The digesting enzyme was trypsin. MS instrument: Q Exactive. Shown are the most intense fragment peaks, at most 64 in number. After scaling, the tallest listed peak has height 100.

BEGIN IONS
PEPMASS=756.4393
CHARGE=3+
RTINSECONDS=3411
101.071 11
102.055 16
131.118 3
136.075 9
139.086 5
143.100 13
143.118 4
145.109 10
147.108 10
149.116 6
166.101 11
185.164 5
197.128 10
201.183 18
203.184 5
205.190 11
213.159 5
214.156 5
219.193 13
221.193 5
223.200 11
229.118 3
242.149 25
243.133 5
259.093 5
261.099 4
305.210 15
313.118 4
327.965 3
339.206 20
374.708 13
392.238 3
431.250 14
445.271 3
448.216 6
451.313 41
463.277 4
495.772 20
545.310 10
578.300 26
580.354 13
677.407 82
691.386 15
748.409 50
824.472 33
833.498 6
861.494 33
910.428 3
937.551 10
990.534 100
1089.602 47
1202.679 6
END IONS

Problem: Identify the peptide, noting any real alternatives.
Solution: [iTRAQ8plex]-SADLGLEVIQLFPEK[iTRAQ8plex] - 99%

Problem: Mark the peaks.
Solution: 451.313: y1+, 580.354: y2+, 677.407: y3+, 339.206: y3++, 824.472: y4+, 937.551: y5+, 392.238: b1+, 463.277: b2+, 578.300: b3+, 691.386: b4+, 748.409: b5+, 861.494: b6+, 990.534: b7+, 1089.602: b8+, 1202.679: b9+, 445.271: b2-H2O+, 833.498: a6+, 185.164: internal VI-CO, 213.159: internal VI, 242.149: internal IQ, 243.133: internal LE, 101.071: imm(Q), 102.055: imm(E), 305.210: tag ion

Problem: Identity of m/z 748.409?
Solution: Assignment for m/z 748.409: b5+, i.e. the first 5 residues (SADLG), charge 1+.

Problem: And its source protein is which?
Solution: Apoptosis-inducing factor 1, mitochondrial (A0A1I9J7Y8), residues 332 to 346.

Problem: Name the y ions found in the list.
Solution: y1, y2, y3, y4 and y5.

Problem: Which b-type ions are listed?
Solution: b1, b2, b3, b4, b5, b6, b7, b8 and b9.